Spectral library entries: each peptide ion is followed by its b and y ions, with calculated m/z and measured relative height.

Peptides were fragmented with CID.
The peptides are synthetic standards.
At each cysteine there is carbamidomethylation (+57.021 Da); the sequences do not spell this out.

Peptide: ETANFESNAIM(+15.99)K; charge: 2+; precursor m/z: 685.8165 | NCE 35
231.098 1 b2
294.148 49 y2
302.135 3 b3
407.232 36 y3
416.178 8 b4
478.269 30 y4
535.253 15 y9^2
563.246 14 b5
570.771 32 y10^2
592.312 31 y5
621.295 15 y11^2
679.344 38 y6
779.321 3 b7
808.387 100 y7
893.364 3 b8
955.455 43 y8
964.401 7 b9
1069.498 18 y9
1077.485 15 b10
1140.535 10 y10
1224.520 11 b11
1241.583 2 y11

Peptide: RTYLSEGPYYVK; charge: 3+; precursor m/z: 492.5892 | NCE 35
147.113 5 y1
246.181 10 y2
258.156 2 b2
267.655 7 b4^2
311.171 25 b5^2
335.184 45 y5^2
363.695 94 y6^2
375.693 18 b6^2
404.203 61 b7^2
409.245 13 y3
421.219 27 b3
428.216 25 y7^2
452.730 3 b8^2
471.732 47 y8^2
528.274 5 y9^2
534.303 95 b4
572.308 8 y4
615.793 17 b10^2
621.336 37 b5
660.330 2 y11^2
665.327 31 b11^2
669.361 71 y5
726.382 100 y6
750.378 35 b6
807.400 13 b7
855.425 23 y7
942.457 7 y8

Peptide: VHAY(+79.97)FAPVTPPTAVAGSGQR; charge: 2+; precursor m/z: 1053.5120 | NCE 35
308.172 1 b3
447.231 1 y4
504.252 5 y5
551.201 10 b4
575.290 9 y6
674.358 5 y7
698.270 19 b5
745.395 5 y8
769.307 98 b6
830.400 3 b16^2
846.443 1 y9
866.360 4 b7
935.448 4 y18^2
943.496 5 y10
965.428 35 b8
966.456 17 b19^2
1003.978 15 y19^2
1040.548 94 y11
1066.476 10 b9
1141.596 48 y12
1240.664 2 y13
1337.717 100 y14
1408.754 19 y15
1432.666 2 b13
1531.734 6 b14
1555.823 8 y16
1602.772 5 b15
1659.793 2 b16
1798.852 3 y17
1869.890 5 y18
1931.905 1 b19

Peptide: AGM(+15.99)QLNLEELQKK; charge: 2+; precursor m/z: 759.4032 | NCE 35
275.208 8 y2
276.101 8 b3
403.266 8 y3
404.160 15 b4
516.350 23 y4
517.244 15 b5
621.856 15 y10^2
631.287 15 b6
645.393 46 y5
695.374 46 y11^2
723.885 8 y12^2
744.371 23 b7
774.436 31 y6
873.413 15 b8
887.520 38 y7
1001.563 100 y8
1002.456 54 b9
1114.647 46 y9
1115.540 31 b10
1242.705 23 y10
1243.599 31 b11

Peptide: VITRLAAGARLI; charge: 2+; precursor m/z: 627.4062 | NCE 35
213.160 6 b2
245.186 3 y2
314.207 3 b3
336.214 1 y7^2
391.748 1 b8^2
401.287 4 y3
427.266 3 b9^2
470.309 23 b4
472.324 5 y4
505.317 100 b10^2
521.330 11 y10^2
529.346 22 y5
561.859 22 b11^2
577.872 3 y11^2
583.393 9 b5
600.383 30 y6
654.430 18 b6
671.420 52 y7
725.467 18 b7
782.488 11 b8
784.504 54 y8
853.525 22 b9

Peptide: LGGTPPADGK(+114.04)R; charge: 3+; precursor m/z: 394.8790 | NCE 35
171.113 11 b2
175.119 2 y1
209.132 2 y2^2
228.134 2 b3
237.643 6 y3^2
295.156 11 y4^2
329.182 14 b4
330.675 2 y5^2
379.201 4 y6^2
417.257 2 y2
426.235 13 b5
427.728 100 y7^2
474.278 13 y3
478.251 7 y8^2
504.759 1 b10^2
506.762 37 y9^2
523.287 2 b6
535.273 81 y10^2
589.305 22 y4
594.325 4 b7
660.342 9 y5
709.352 1 b8
757.395 3 y6

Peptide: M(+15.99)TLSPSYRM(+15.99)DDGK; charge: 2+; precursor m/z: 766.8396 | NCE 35
249.090 12 b2
319.161 25 y3
449.206 12 b4
542.740 12 y9^2
586.256 12 y10^2
642.798 38 y11^2
693.787 12 b12^2
737.325 12 y6
1084.473 100 y9
1171.505 38 y10
1214.518 38 b10
1329.545 75 b11

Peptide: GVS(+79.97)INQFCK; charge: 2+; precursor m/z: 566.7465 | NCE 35
307.143 19 y2
324.096 12 b3
348.660 2 y5^2
405.202 2 y6^2
437.180 3 b4
454.212 33 y3
488.702 18 y7^2
538.236 5 y8^2
551.223 8 b5
582.270 16 y4
679.281 11 b6
696.313 100 y5
809.397 15 y6
826.349 2 b7
976.396 35 y7
986.380 6 b8

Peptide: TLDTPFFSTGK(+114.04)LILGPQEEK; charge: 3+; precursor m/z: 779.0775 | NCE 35
330.166 4 b3
400.711 1 y7^2
431.214 9 b4
630.309 13 y5
634.864 2 y10^2
655.325 2 b11^2
663.375 2 y11^2
675.335 2 b6
687.331 50 y6
711.867 3 b12^2
713.899 1 y12^2
757.415 5 y13^2
768.409 4 b13^2
800.415 27 y7
822.403 4 b7
824.951 10 b14^2
830.949 3 y14^2
853.462 5 b15^2
904.483 3 y15^2
909.435 2 b8
913.499 8 y8
953.009 100 y16^2
1010.483 2 b9
1026.583 3 y9
1030.539 2 b18^2
1095.060 1 b19^2
1117.589 1 y19^2

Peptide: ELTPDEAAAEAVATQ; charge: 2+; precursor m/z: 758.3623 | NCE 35
243.134 2 b2
248.124 15 y2
319.161 24 y3
344.182 12 b3
418.230 16 y4
489.267 30 y5
556.261 5 b5
618.309 26 y6
685.304 75 b6
689.346 35 y7
827.378 29 b8
831.421 11 y9
898.415 36 b9
960.463 4 y10
1027.458 54 b10
1098.495 35 b11
1172.543 31 y12
1197.563 100 b12
1268.600 43 b13
1273.591 1 y13
1369.648 55 b14

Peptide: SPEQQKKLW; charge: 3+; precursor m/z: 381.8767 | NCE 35
185.092 5 b2
205.097 4 y1
314.135 1 b3
318.181 1 y2
351.719 3 y5^2
415.748 5 y6^2
446.276 3 y3
470.267 4 b8^2
480.269 47 y7^2
528.795 100 y8^2

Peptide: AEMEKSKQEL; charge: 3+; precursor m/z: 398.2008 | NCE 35
201.087 12 b2
366.716 1 y6^2
389.203 2 y3
431.237 4 y7^2
496.758 100 y8^2
531.250 11 b9^2
561.279 8 y9^2

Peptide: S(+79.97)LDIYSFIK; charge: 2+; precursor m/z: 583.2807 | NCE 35
260.197 7 y2
281.090 16 b2
396.117 27 b3
407.265 10 y3
443.239 3 y7^2
494.297 40 y4
499.781 2 y8^2
509.201 18 b4
657.361 100 y5
672.264 14 b5
759.296 1 b6
770.445 44 y6
885.472 28 y7
906.365 2 b7
1019.449 6 b8

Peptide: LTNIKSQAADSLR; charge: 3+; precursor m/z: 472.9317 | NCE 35
175.119 1 y1
215.139 9 b2
329.182 2 b3
375.235 4 y3
393.229 7 b7^2
424.217 1 y8^2
428.748 4 b8^2
442.266 5 b4
464.267 11 b9^2
488.265 9 y9^2
490.262 10 y4
521.780 1 b10^2
544.807 6 y10^2
561.299 6 y5
601.828 100 y11^2
632.336 5 y6
652.352 20 y12^2
657.393 19 b6